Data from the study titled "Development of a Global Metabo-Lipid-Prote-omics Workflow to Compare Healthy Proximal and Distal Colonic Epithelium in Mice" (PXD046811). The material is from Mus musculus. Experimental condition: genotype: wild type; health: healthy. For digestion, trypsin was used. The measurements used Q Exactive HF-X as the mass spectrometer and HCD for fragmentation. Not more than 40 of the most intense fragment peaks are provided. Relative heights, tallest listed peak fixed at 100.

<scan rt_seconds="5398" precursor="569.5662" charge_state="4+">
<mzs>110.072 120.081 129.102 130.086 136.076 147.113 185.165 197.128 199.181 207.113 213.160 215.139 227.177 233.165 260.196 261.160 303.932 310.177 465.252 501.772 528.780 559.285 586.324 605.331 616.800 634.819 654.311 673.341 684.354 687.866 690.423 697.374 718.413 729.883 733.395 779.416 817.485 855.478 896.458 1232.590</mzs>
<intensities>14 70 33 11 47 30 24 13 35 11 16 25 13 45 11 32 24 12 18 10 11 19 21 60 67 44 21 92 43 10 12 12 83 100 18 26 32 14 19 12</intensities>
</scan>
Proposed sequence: KYLAEIVLIDDFSNKEHLK
Conf.: near certain, 99%
Modifications: none | Elemental formula: C105H167N25O31 | Theoretical neutral mass: 2274.2260 Da | Mass error: +4.3 ppm | Intensity explained: 69% | Bonds covered: 10 of 18 | Organism: Mus musculus | Precursor neutral mass: 2274.236 Da | Order not fixed by the main ion series: K1-E5, S13-H17
Peak identities: imm(H) 110.072, imm(F) 120.081, y1-H2O+ 129.102, y1-NH3+ 130.086, imm(Y) 136.076, y1+ 147.113, int(IV-CO) 185.165, int(LI-CO) 199.181, int(IV) 213.160, int(LI) 227.177, y2+ 260.196, y8++ 501.772, y9++ 559.285, b5+ 605.331, y10++ 616.800, y11++ 673.341, a6+ 690.423, b6+ 718.413, y12++ 729.883, y13++ 779.416, b7+ 817.485, y7+ 855.478, y10+ 1232.590